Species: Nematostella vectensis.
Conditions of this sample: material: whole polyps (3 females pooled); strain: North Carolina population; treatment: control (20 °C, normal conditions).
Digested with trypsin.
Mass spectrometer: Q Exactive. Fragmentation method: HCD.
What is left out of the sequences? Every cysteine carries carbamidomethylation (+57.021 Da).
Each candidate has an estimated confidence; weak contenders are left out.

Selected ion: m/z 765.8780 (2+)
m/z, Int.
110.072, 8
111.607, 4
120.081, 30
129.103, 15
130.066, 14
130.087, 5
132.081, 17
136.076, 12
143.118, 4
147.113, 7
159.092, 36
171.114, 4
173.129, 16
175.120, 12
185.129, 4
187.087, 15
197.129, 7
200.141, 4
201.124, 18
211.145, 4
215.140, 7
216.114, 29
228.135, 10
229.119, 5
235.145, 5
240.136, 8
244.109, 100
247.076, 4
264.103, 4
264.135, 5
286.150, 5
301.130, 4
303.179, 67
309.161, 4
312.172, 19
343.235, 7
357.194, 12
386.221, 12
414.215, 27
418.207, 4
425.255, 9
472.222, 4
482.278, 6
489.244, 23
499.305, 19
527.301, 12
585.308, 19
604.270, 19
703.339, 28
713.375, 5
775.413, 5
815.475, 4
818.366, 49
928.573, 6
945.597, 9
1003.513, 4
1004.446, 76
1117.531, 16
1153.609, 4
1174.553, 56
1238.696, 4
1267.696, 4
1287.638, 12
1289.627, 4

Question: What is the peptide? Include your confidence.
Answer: GWLGLWDVDADQR
Match confidence: secure

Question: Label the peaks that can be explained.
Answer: 143.118 (internal LG-CO); 159.092 (imm W); 171.114 (internal LG); 175.120 (y1+); 216.114 (a2+); 244.109 (b2+); 286.150 (y2-NH3+); 303.179 (y2+); 357.194 (b3+); 386.221 (a4+); 414.215 (b4+); 418.207 (y3+); 472.222 (internal GLWD); 489.244 (y4+); 499.305 (a5+); 527.301 (b5+); 604.270 (y5+); 703.339 (y6+); 713.375 (b6+); 818.366 (y7+); 1004.446 (y8+); 1117.531 (y9+); 1174.553 (y10+); 1287.638 (y11+)

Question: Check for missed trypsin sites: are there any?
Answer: Zero missed sites.

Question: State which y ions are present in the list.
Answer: y1, y2, y3, y4, y5, y6, y7, y8, y9, y10 and y11.

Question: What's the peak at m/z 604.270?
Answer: Peak at m/z 604.270, assigned y5+: the last 5 residues (DADQR), charge 1+.

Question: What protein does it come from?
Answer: Eukaryotic translation initiation factor 3 subunit M (v1g192238, A7SPX9), residues 151 to 163.